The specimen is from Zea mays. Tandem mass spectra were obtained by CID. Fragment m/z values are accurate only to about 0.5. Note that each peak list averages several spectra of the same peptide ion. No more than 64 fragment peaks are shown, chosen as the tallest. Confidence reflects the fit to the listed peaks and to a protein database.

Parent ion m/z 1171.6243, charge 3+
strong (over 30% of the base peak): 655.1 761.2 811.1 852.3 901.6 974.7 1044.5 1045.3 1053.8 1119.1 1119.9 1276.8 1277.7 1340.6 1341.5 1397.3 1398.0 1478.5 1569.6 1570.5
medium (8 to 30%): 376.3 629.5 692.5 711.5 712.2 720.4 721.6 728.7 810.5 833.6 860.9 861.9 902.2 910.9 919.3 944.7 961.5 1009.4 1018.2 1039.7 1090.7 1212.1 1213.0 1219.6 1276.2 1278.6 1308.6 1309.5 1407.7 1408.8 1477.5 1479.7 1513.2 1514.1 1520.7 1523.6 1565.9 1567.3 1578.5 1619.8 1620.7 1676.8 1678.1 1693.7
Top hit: (tmt)-EGFESGK(tmt)DLVVTVQSAMGEEQIC(cam)ALK(tmt)
Probability correct: 99%
Modified residues: a TMT 6/10/11-plex tag on the N-terminus, a TMT 6/10/11-plex tag on K7, carbamidomethylation on C23 and a TMT 6/10/11-plex tag on K26
Calculated monoisotopic mass: 3511.8511 Da
Explained intensity: 63%
Bonds covered: 19 of 25
Protein: Eukaryotic translation initiation factor 5A (TIF5A, P80639)
Protein positions: 130-155
Species: Zea mays
Residues the ladder does not order: E1-E4, S5-D8
Explained peaks:
376.3  y1
720.4  y4
833.6  y5
961.5  y6
1090.7  y7
1219.6  y8
1407.7  y10
1478.5  y11
1565.9  y12
1693.7  y13
692.5  b4
1308.6  b8
655.1  b8 2+
711.5  b9 2+
1520.7  b10
761.2  b10 2+
1619.8  b11
810.5  b11 2+
860.9  b12 2+
910.9  b13 2+
974.7  b14 2+
1018.2  b15 2+
1053.8  b16 2+
1119.1  b17 2+
1212.1  b19 2+
1340.6  b21 2+
1397.3  b22 2+
1477.5  b23 2+
1513.2  b24 2+
1569.6  b25 2+
1676.8  y13-NH3
901.6  b13-H2O 2+
1044.5  b16-H2O 2+
1276.8  y9 or b20 2+
721.6  y4 isotope
1309.5  b8 isotope
1408.8  y10 isotope
1620.7  b11 isotope